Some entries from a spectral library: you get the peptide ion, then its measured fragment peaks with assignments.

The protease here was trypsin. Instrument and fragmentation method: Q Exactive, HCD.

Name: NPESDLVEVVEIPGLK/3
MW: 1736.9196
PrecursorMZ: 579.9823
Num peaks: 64
120.081 24
129.102 18 y1-H2O
130.065 6
130.086 8 y1-NH3
136.076 39
147.113 18 y1
155.081 14 internal PG
157.133 5
159.091 7
171.149 10 internal VV-CO
175.119 5
183.113 8
185.165 8
187.107 6
195.076 5 b2-NH3
199.107 6 internal PE-CO
199.144 5 internal VV
199.180 7
201.123 21 internal DL-CO
212.103 7 b2
215.139 4
227.102 16 internal PE
229.118 23 internal DL
235.108 9
260.196 7 y2
268.165 16 internal IPG
286.139 5
299.138 5
310.176 15
314.134 5 internal PES
317.218 7 y3
328.186 9 internal DLV
340.185 6 internal EIP
341.145 5 b3
348.192 5
396.260 5 y4-H2O
398.170 7
411.151 5 b4-NH3
414.270 100 y4
418.713 5
423.259 5
429.161 14 internal PESD
432.711 5
468.229 10
525.194 6 b5-H2O
527.355 18 y5
543.205 18 b5
628.293 10 a6
638.388 5 y6-H2O
639.261 8 b6-NH3
656.288 23 b6
656.397 23 y6
701.355 4
755.359 11 b7
755.464 23 y7
770.444 6
854.534 9 y8
864.415 5
884.398 11 b8
907.455 6
933.505 6
935.450 16
983.575 5 y9
1161.549 7
P(correct): 99%